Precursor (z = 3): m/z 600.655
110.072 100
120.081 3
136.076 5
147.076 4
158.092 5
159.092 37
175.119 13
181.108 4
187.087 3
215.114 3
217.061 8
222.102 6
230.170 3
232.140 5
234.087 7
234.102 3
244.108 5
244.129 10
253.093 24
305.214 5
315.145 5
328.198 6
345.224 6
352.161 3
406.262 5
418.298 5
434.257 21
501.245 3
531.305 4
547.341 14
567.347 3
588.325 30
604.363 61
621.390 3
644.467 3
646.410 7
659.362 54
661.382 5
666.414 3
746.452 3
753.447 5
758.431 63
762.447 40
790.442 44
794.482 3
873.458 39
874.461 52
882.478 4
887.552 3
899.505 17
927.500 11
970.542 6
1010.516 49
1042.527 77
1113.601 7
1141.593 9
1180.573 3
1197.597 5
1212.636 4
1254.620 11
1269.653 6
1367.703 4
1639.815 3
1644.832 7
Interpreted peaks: 175.119 [y_1] | 232.140 [y_2] | 345.224 [y_3] | 531.305 [y_4] | 588.325 [y_5] | 659.362 [y_6] | 758.431 [y_7] | 873.458 [y_8] | 1010.516 [y_9] | 434.257 [b_1] | 547.341 [b_2] | 604.363 [b_3] | 790.442 [b_4] | 927.500 [b_5] | 1042.527 [b_6] | 1141.593 [b_7] | 1212.636 [b_8] | 1269.653 [b_9] | 158.092 [y_1-NH3] | 215.114 [y_2-NH3] | 328.198 [y_3-NH3] | 406.262 [a_1] | 762.447 [a_4] | 899.505 [a_5] | 1113.601 [a_7] | 244.108 [int GW] | 253.093 [int HD] | 315.145 [int AGW] | 352.161 [int HDV] | 110.072 [H immonium] | 159.092 [W immonium] | 305.214 [intact tag]
Peptide: (tmtpro)-ELGWHDVAGWLGR, probability 99%
Formula: C77[13C]7H123N21[15N]2O21
Monoisotopic mass: 1798.9439 Da
Matched intensity: 80%
From protein: ATP-dependent 6-phosphofructokinase (PFKL, A0A9F2WGE2)
Location: 420-432
Neutral mass: 1798.943 Da

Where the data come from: The biological source of the sample is Python bivittatus. Experimental condition: material: heart ventricle tissue; mixed: pooled feeding timepoints (TMT multiplex). The digestion used trypsin. MS used: Q Exactive HF-X. Note that fragments of known charge are reported as if singly charged.